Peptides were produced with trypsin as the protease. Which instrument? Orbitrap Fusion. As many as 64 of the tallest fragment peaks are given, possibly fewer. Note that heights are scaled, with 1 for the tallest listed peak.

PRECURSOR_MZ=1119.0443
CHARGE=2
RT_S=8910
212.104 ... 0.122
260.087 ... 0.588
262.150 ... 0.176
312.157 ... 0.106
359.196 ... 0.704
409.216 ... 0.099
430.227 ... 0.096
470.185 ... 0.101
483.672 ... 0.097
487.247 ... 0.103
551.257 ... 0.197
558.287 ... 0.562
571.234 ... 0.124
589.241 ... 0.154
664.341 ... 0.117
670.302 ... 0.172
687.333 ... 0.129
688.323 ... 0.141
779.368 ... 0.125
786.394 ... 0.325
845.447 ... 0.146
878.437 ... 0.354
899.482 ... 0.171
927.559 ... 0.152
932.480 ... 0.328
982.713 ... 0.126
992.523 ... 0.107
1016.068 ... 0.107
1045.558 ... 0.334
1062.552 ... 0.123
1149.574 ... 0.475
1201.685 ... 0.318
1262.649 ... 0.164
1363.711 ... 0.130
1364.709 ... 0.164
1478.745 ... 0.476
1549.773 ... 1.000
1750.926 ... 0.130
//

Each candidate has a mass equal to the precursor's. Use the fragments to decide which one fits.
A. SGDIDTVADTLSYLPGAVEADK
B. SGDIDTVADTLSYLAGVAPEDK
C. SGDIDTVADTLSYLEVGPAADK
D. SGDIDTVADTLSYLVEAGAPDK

D

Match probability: 0.99
Peak assignments:
- 1549.773: y15
- 359.196: y3
- 260.087: b3
- 558.287: y6
- 1478.745: y14
- 1149.574: y11
- 786.394: y8
- 670.302: b7-H2O
- 899.482: y9
- 1262.649: y12
- 1364.709: y13 iso1
- 589.241: b6
- 688.323: b7
- 1363.711: y13
- 687.333: y7
- 571.234: b6-H2O
- 1062.552: y10
- 487.247: y5
- 470.185: b5-H2O
- 430.227: y4